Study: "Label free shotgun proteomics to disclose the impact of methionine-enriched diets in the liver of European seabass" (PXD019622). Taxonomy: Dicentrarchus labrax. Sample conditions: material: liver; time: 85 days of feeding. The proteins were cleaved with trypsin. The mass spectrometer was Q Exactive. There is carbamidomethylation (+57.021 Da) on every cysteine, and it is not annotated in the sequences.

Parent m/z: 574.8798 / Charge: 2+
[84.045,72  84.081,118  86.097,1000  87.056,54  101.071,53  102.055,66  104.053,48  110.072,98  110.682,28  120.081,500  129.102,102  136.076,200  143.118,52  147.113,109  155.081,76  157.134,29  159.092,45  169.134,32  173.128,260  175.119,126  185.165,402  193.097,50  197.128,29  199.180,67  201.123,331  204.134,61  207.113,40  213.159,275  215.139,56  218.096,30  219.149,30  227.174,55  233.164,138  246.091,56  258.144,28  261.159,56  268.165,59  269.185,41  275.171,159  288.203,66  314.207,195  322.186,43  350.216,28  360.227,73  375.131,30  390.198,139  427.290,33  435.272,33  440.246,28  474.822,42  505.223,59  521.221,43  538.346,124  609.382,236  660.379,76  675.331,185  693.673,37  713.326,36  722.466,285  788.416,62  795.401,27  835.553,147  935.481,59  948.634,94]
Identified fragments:
- 175.12: y1
- 288.20: y2
- 538.35: y4
- 609.38: y5
- 722.47: y6
- 835.55: y7
- 948.63: y8
- 474.82: y8^2
- 201.12: b2
- 314.21: b3
- 427.29: b4
- 173.13: a2
- 199.18: internal-LL-CO
- 227.17: internal-LL
- 322.19: internal-LAH
- 435.27: internal-LLAH
- 86.10: immonium L/I
- 110.07: immonium H
Best match: SLLLLAHLIR
Estimated probability: 0.99
Elemental formula: C54H97N15O12 | Calculated monoisotopic mass: 1147.7441 Da | Error: +0.8 ppm | Matched intensity: 45% | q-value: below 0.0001 | Protein match: Clathrin interactor 1a (clint1a, A0A8C4DP94) | Protein positions: 151-160 | Organism: Dicentrarchus labrax | Residues the ladder does not order: S1-L2, H7-L8